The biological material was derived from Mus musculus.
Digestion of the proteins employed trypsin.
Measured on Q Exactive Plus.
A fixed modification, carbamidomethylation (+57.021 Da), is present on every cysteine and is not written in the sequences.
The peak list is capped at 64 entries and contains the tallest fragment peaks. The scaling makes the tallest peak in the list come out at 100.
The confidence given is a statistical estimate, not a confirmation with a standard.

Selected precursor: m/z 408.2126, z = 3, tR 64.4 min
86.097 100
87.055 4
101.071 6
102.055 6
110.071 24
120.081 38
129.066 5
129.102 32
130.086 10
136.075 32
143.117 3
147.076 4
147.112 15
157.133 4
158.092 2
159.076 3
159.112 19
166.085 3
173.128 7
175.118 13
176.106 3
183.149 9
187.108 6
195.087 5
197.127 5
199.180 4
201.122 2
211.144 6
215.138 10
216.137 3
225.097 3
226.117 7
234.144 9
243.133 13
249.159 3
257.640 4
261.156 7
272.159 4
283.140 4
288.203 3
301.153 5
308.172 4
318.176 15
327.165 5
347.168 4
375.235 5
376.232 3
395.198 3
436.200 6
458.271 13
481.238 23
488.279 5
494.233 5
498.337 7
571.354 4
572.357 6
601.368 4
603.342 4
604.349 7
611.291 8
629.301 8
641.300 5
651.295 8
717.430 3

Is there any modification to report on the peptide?
No reportable modification.

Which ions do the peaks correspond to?
86.097,imm L/I
87.055,imm N
110.071,imm H
120.081,imm F
129.102,y1-H2O
130.086,y1-NH3
136.075,imm Y
143.117,a2
147.112,y1
173.128,internal-SL-CO
195.087,internal-GH
201.122,internal-SL
225.097,internal-HS
261.156,y2
301.153,y3-NH3
308.172,b3
318.176,y3
395.198,b4
481.238,y4
611.291,b6-H2O
629.301,b6

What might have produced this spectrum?
1. LGHSFSLYGNK (prob. 0.99)